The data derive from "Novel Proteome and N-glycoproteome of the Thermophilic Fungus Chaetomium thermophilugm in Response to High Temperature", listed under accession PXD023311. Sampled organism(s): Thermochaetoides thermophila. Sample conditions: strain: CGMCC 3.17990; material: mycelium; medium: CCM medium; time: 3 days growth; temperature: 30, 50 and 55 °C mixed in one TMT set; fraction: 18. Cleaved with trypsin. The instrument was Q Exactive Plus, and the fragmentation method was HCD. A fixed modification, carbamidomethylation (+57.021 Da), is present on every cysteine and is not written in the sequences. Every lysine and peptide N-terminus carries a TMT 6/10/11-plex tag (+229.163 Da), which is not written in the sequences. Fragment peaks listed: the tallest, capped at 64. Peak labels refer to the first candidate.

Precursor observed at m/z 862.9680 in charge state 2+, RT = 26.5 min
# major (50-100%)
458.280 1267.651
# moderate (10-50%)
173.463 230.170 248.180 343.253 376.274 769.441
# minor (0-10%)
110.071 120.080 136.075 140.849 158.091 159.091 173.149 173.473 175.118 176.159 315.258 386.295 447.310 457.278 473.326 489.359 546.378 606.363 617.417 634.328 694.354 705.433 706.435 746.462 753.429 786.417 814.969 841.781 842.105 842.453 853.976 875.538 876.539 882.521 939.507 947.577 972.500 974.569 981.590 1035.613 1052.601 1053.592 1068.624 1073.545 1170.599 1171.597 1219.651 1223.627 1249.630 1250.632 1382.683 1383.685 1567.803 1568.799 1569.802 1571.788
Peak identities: 158.091 y1-NH3; 159.091 imm W; 175.118 y1; 230.170 tag ion; 315.258 a1; 343.253 b1; 458.280 b2; 634.328 y11^2; 753.429 b5; 786.417 y7; 939.507 b6; 972.500 y8; 1052.601 b7; 1073.545 y9; 1170.599 y10; 1171.597 y10 iso1; 1249.630 y11-H2O; 1250.632 y11-NH3; 1267.651 y11; 1382.683 y12; 1383.685 y12 iso1
Rank 1: LDPPTWLQQNAGR
Probability correct: 0.99
Molecular formula: C74[13C]4H122N21[15N]O22 | Precursor mass error: +0.3 ppm | Intensity explained: 61% | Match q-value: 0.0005 | Source protein: Putative ubiquitin binding protein (CTHT_0004050, G0RZS8) | Protein's organism: Chaetomium thermophilum | Observed mass: 1723.921 Da